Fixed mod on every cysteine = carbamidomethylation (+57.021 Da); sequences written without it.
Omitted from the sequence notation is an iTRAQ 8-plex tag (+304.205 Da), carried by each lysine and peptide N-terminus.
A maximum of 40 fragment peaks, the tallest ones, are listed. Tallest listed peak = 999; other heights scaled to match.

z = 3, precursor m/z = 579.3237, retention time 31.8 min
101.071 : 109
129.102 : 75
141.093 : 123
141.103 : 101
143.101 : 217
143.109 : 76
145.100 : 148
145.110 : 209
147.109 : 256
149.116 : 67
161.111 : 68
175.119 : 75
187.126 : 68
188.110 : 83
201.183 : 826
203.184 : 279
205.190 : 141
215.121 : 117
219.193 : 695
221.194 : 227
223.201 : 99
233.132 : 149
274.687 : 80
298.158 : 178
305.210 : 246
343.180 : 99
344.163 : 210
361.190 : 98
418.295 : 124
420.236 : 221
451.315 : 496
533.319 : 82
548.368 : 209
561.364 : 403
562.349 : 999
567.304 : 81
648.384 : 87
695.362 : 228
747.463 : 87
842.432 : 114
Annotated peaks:
ion	m/z
y1 +K	451.315
y2 +P	548.368
y2++	274.687
y4 +AQ	747.463
b1 +D	420.236
b2 +F	567.304
b3 +Q	695.362
b4 +F	842.432
imm Q	101.071
tag ion	305.210
Best match: DFQFFAQPK, confident, 99%
Monoisotopic mass: 1734.9555 Da
Mass error: -3.6 ppm
Matched intensity: 23%
Bonds covered: 7 of 8
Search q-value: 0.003
Source protein: Type II restriction endonuclease like (MAE_51370, B0JX72)

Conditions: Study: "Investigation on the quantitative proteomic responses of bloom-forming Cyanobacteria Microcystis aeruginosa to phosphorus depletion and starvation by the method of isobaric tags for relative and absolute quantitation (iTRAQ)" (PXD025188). The sample comes from Microcystis aeruginosa. Proteins were subjected to digestion with trypsin. The measurements used Q Exactive HF as the mass spectrometer and HCD for fragmentation.